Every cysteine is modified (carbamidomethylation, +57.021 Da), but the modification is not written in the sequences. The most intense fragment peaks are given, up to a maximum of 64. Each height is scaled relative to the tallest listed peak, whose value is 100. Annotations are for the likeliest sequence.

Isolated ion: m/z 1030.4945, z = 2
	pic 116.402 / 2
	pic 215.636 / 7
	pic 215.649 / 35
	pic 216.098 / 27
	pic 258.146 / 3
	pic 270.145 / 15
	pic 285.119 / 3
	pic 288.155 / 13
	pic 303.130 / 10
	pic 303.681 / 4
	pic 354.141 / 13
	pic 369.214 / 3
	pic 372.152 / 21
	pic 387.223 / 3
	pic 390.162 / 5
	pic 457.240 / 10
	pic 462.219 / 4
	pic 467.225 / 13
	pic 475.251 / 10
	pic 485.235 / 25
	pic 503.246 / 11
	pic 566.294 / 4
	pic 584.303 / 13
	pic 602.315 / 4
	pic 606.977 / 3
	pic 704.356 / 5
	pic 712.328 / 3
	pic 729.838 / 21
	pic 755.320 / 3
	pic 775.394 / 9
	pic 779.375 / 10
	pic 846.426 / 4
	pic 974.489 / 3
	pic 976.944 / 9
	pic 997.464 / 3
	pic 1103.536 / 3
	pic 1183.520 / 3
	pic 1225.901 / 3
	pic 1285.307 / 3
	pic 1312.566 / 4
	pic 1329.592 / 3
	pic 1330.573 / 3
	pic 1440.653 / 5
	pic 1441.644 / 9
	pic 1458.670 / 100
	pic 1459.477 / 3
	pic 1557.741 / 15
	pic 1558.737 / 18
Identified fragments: 462.219 y4 | 704.356 y6 +NK | 775.394 y7 +A | 846.426 y8 +A | 974.489 y9 +Q | 1103.536 y10 +E | 1458.670 y13 +PEE | 729.838 y13^2+ | 1557.741 y14 +V | 779.375 y14^2+ | 216.098 b2 +SQ | 303.130 b3 +S | 390.162 b4 +S | 503.246 b5 +I | 602.315 b6 +V | 258.146 y2-18 | 1440.653 y13-18 | 1441.644 y13-17 | 285.119 b3-18 | 372.152 b4-18 | 485.235 b5-18 | 584.303 b6-18 | 475.251 a5 | 270.145 SSI-18 internal | 288.155 SSI internal | 387.223 SSIV internal | 1558.737 y14 iso1
Ranked matches:
1. SQSSIVPEEEQAANKGEEK [confident]
Modifications: none
Monoisotopic mass: 2058.9706 Da
Mass error: +1.9 ppm
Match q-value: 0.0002
Source protein: SWI/SNF-related matrix-associated actin-dependent regulator of chromatin subfamily E member 1 (SMARCE1, Q969G3)
Protein positions: 314-332
Protein's organism: Homo sapiens

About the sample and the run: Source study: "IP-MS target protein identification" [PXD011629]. Recorded for this sample: material: SDS-PAGE gel band of immunoprecipitate; treatment: immunoprecipitation with monoclonal antibody; extract: antibody pull-down, in-gel digest. Proteins were subjected to digestion with trypsin. Method used for fragmentation: HCD.